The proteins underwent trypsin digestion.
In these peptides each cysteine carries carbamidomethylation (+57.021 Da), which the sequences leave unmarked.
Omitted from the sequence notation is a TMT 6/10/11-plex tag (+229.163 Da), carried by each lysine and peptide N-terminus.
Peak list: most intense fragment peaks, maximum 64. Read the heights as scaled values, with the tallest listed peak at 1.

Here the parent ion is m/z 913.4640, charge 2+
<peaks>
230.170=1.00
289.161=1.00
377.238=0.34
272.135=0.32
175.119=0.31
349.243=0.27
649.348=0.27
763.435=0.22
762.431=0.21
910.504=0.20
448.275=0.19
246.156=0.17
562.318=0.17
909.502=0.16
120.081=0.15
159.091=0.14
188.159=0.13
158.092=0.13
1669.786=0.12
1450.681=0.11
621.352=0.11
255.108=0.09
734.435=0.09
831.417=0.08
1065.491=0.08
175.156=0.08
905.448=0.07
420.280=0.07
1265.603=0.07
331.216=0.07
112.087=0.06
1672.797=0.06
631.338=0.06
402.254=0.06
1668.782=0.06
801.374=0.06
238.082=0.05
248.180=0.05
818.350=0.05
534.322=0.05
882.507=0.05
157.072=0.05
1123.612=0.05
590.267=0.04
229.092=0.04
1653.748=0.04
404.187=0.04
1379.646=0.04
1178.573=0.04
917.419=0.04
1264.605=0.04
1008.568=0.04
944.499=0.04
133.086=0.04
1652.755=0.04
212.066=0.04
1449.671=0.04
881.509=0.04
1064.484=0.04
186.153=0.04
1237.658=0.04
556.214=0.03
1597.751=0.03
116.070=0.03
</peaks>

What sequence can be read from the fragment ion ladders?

The precursor is at m/z 913.4640, its charge is 2+, and its neutral mass is 1824.913 Da.

The y series goes from the C-terminus, and its starting value is water plus a proton (19.018):
y1 175.119: +156.101 = R
y2 289.161: +114.042 = N
y3 404.187: +115.026 = D
y4 590.267: +186.080 = W
y6 818.350: +228.083 = perhaps M + P, or N + N (order unknown)
y7 917.419: +99.069 = V
y8 1064.484: +147.065 = F
y10 1264.605: +200.121 = perhaps L/I + S, or T + V (order unknown)
y12 1449.671: +185.066 = perhaps A + N, or G + Q (order unknown)
Gap from the last y ion to MH+: 376.25 = F with the terminal +229.16

From the N-terminus, the b series, with one proton (1.007) as its origin:
b1 377.238: +376.231 = F with the terminal +229.16
b2 448.275: +71.037 = A
b3 562.318: +114.043 = N
b4 649.348: +87.030 = S
b5 762.431: +113.083 = L/I
b6 909.502: +147.071 = F
b7 1008.568: +99.066 = V

Together the steps give FANSLFV[228.083]WDNR, with each open stretch written as its mass. Each L may be isoleucine.

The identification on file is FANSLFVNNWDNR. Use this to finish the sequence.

Gap 228.083 -> NN (228.086)
Peptide mass: 1824.911 Da (calculated).

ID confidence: secure
Peaks accounted for:
112.087: imm(R-NH3)
120.081: imm(F)
158.092: y1-NH3
159.091: imm(W)
175.119: y1
229.092: int. NN
230.170: whole tag
272.135: y2-NH3
289.161: y2
349.243: a1
377.238: b1
404.187: y3
420.280: a2
448.275: b2
534.322: a3
562.318: b3
590.267: y4
621.352: a4
631.338: b4-H2O
649.348: b4
734.435: a5
762.431: b5
818.350: y6
881.509: a6
909.502: b6
917.419: y7
1008.568: b7
1064.484: y8
1264.605: y10
1449.671: y12